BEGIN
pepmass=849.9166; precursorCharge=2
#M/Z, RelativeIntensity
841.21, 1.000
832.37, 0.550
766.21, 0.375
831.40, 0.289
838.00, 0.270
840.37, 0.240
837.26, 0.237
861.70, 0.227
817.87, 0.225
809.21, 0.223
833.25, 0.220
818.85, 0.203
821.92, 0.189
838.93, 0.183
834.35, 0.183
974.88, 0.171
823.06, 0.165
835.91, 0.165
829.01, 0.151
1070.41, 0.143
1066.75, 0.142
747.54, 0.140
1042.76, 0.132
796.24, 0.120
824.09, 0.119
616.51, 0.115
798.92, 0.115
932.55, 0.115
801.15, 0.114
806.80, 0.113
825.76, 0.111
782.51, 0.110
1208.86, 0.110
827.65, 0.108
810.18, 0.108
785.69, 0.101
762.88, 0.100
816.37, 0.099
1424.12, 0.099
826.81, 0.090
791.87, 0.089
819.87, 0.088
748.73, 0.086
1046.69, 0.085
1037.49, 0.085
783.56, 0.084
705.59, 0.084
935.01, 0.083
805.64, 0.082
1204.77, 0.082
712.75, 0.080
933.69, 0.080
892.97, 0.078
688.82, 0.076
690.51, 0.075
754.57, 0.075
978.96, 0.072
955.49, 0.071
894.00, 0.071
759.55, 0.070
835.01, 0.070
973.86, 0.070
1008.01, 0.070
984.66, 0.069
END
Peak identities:
- 616.51: y6
- 747.54: y7 +M
- 861.70: y8 +N
- 974.88: y9 +I
- 1208.86: y11 +SM(ox)
- 712.75: y13²⁺ +SQ
- 841.21: precursor-H2O²⁺
- 748.73: y7 13C
Call: QFSQSM(ox)INMGAIEVK, probability 95%
Modifications: oxidation on M6; Error: +4.1 ppm; Share of listed intensity explained: 20%; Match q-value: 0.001; Neutral mass: 1697.819 Da; Stretches of unproven order: Q1-F2, S3-Q4, S5-M6, G10-K15

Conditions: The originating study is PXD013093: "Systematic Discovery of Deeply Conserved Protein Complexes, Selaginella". The sample was obtained from Selaginella moellendorffii. Native extract in Tris/NaCl/NP40 buffer; SEC or triple-column ion exchange (PolyWax, PolyWax, PolyCAT) HPLC fractionation; SP3 or ultrafiltration buffer exchange, reduction/alkylation, trypsin digest, C18 desalting; 75 min data-dependent LC-MS/MS on Orbitrap Fusion/Lumos. The sample: run type: fraction series; material: green tissue; extract: native protein extract, size exclusion chromatography; fraction: SEC fraction 20. Cleaved with trypsin. The mass spectrometer used for acquisition was Orbitrap Fusion Lumos. Low-resolution MS/MS; allow 0.5 m/z on fragment masses.